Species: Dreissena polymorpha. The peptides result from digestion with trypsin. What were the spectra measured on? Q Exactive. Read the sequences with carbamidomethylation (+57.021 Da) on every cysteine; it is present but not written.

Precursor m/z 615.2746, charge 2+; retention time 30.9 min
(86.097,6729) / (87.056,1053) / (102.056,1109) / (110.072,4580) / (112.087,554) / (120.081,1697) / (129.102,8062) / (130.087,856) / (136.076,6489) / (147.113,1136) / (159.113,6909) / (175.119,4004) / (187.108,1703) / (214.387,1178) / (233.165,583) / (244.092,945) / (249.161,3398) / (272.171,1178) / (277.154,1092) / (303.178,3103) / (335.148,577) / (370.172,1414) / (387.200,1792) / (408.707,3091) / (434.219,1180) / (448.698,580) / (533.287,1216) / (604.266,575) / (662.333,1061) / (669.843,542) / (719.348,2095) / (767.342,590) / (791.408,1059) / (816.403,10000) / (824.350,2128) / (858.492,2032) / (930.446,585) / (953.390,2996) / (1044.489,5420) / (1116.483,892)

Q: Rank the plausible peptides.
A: IYEGYADDQR
Match probability: 99%
Other possibilities: none

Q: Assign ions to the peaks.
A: 86.097 -> Imm-L/I; 102.056 -> Imm-E; 112.087 -> Imm-R-NH3; 136.076 -> Imm-Y; 175.119 -> y(1); 249.161 -> a(2); 277.154 -> b(2); 303.178 -> y(2); 604.266 -> y(5); 767.342 -> y(6); 824.350 -> y(7); 953.390 -> y(8)

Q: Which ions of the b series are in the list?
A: b2.